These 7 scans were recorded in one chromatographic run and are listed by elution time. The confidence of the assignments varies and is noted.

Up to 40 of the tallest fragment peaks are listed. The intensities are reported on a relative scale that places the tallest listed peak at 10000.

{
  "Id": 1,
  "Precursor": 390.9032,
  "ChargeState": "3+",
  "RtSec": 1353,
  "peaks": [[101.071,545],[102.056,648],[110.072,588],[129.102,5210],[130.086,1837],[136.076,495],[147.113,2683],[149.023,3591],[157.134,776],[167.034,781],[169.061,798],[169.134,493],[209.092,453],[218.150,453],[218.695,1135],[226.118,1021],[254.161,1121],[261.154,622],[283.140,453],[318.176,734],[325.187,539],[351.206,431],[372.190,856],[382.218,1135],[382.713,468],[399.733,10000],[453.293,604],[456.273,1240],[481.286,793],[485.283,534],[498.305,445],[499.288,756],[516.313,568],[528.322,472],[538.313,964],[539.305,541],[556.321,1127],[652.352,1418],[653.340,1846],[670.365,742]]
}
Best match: IRSQAVQQLK (confidence 0.90)
Matched peaks: y1 = 147.113 | y4 = 516.313 | b4 = 485.283 | b5 = 556.321 | y1-H2O = 129.102 | y1-NH3 = 130.086 | y4-H2O = 498.305 | y4-NH3 = 499.288 | b5-H2O = 538.313 | a5 = 528.322 | imm. Q = 101.071

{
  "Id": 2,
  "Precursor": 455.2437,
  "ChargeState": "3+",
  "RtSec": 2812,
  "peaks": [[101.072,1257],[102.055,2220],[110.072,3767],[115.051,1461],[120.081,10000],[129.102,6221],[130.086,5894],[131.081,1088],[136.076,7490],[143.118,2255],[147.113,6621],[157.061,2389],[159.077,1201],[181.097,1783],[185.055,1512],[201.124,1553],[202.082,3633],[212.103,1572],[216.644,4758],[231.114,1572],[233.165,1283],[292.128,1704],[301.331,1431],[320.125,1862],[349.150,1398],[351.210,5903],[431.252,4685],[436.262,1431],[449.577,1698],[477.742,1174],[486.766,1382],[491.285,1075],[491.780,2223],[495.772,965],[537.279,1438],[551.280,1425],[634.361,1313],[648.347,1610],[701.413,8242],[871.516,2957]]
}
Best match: SNYQGLPVRCVK (confidence 0.90)
Matched peaks: y1 = 147.113 | y6 = 701.413 | y6²⁺ = 351.210 | y8 = 871.516 | y8²⁺ = 436.262 | b2 = 202.082 | y1-H2O = 129.102 | y1-NH3 = 130.086 | y9-NH3²⁺ = 491.780 | b2-NH3 = 185.055 | internal YQ = 292.128 | internal YQG = 349.150 | imm. Q = 101.072 | imm. Y = 136.076

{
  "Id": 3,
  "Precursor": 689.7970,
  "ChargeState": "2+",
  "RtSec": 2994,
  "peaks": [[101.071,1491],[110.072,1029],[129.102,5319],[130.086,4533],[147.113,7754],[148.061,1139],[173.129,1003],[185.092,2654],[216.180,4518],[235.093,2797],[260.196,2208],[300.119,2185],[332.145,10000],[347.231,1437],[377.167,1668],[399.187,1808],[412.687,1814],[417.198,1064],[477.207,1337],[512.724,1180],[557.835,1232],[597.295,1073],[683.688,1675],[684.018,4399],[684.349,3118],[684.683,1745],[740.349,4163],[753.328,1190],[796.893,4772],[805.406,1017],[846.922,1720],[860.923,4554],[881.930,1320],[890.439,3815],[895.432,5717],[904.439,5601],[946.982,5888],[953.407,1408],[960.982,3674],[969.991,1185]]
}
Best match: ESTVLGDSEEPSE (confidence 0.90)
Matched peaks: y1 = 148.061 | y2 = 235.093 | y3 = 332.145 | b4 = 417.198 | b3-H2O = 300.119 | b4-H2O = 399.187

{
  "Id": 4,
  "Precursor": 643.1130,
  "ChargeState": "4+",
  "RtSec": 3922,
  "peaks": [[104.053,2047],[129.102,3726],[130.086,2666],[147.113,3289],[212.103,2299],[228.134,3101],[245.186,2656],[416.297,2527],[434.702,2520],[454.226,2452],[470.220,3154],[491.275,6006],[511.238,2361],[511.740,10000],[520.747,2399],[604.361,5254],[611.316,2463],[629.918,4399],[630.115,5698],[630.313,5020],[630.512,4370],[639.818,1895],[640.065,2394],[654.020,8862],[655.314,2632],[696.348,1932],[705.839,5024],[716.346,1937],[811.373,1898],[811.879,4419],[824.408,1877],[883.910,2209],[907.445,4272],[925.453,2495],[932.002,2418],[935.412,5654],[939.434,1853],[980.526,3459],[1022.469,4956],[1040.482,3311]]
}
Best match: GVINIIPGSGGVAGQRLSQHPDIRK (confidence 0.60)
Matched peaks: y1 = 147.113 | y3 = 416.297 | y8 = 980.526 | y18²⁺ = 932.002 | y19³⁺ = 654.020 | y1-NH3 = 130.086 | a2 = 129.102

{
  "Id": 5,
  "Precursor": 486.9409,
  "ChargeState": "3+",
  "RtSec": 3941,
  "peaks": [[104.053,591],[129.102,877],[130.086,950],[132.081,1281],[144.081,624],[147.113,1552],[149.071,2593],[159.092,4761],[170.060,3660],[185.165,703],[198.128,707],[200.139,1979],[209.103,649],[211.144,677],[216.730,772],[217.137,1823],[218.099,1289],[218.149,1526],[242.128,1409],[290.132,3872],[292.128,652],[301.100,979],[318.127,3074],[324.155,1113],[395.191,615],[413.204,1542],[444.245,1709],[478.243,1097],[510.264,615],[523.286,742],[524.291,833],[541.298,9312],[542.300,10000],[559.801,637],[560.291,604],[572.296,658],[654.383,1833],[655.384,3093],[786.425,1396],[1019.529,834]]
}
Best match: NLLVSVQSRWEK (confidence 0.90)
Matched peaks: y1 = 147.113 | y8 = 1019.529 | y8²⁺ = 510.264 | y9²⁺ = 559.801 | y1-H2O = 129.102 | y1-NH3 = 130.086 | a2 = 200.139 | imm. W = 159.092

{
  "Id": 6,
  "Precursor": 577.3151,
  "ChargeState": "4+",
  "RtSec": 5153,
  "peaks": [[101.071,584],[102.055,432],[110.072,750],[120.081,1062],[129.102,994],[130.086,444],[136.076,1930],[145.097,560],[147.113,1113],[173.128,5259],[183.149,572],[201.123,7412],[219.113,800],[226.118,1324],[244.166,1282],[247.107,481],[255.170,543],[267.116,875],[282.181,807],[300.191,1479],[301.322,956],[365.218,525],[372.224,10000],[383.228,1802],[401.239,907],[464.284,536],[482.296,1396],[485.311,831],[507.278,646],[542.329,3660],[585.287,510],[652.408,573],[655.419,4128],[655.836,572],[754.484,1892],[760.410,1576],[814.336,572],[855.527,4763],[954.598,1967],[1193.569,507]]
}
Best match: TATDTLIAPLLDAGARAAHHYK (confidence 0.60)
Matched peaks: y1 = 147.113 | y5³⁺ = 219.113 | y14²⁺ = 760.410 | y14³⁺ = 507.278 | y1-H2O = 129.102 | y1-NH3 = 130.086 | b6-H2O = 585.287 | a2 = 145.097 | imm. H = 110.072 | imm. Y = 136.076

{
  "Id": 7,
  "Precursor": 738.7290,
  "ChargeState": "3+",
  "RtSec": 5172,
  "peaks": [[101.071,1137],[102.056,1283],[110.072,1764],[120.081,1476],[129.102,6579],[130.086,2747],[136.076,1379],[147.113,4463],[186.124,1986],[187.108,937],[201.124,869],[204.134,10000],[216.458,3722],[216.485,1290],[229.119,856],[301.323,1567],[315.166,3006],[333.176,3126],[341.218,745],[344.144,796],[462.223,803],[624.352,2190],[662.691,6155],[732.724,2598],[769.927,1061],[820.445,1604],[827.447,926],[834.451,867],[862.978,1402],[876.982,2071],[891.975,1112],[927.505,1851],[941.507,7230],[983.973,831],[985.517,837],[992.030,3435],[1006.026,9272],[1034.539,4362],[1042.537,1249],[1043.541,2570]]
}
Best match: IDDLERQVLSRVNTLEEGK (confidence 0.90)
Matched peaks: y1 = 147.113 | y2 = 204.134 | y3 = 333.176 | y4 = 462.223 | y16³⁺ = 624.352 | y17³⁺ = 662.691 | b2 = 229.119 | b3 = 344.144 | b13²⁺ = 769.927 | b14²⁺ = 820.445 | b15²⁺ = 876.982 | b16²⁺ = 941.507 | b17²⁺ = 1006.026 | b18²⁺ = 1034.539 | y1-H2O = 129.102 | y1-NH3 = 130.086 | y2-H2O = 186.124 | y2-NH3 = 187.108 | y3-H2O = 315.166 | y16-NH3²⁺ = 927.505 | y18-NH3²⁺ = 1042.537 | a2 = 201.124 | prec-H2O³⁺ = 732.724 | internal QVL = 341.218 | imm. Q = 101.071 | imm. E = 102.056

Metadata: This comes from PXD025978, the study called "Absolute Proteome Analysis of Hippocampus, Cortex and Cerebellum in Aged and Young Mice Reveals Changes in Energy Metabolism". Sampled organism(s): Mus musculus. Recorded for this sample: strain: C57BL/10J; extract: SDS lysate, MED FASP LysC and trypsin digest. For digestion, trypsin was used. Instrument: Q Exactive HF (fragmentation by HCD).